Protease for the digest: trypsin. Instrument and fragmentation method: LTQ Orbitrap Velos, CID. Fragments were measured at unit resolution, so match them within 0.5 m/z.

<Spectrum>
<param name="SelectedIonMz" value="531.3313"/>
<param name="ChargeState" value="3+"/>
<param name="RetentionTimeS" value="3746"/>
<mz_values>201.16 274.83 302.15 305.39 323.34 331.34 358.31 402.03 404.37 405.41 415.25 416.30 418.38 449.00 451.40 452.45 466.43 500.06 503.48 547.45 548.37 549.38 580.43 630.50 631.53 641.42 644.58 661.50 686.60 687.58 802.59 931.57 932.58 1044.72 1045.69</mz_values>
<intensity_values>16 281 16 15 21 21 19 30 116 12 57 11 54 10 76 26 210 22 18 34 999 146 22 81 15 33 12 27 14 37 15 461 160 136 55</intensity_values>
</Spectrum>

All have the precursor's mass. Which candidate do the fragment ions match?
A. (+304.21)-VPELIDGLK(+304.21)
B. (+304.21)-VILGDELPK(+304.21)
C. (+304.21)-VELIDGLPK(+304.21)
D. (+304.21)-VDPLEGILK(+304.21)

Result: B, (+304.21)-VILGDELPK(+304.21). How many b and y ions does each candidate match? 3 for A, 11 for B, 8 for C and 2 for D.

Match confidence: secure, 99%
Peaks accounted for: y2 548.37, b6 931.57, y2 2+ 274.83, b6 2+ 466.43, b6 iso1 932.58, y2 iso1 549.38, b7 1044.72, b1 404.37, b3 630.50, y1 451.40, b7 iso1 1045.69, b4 687.58, b5 2+ 402.03, y3 661.50, y1 iso1 452.45, y3 2+ 331.34, b3 iso1 631.53, b5 802.59, b1 iso1 405.41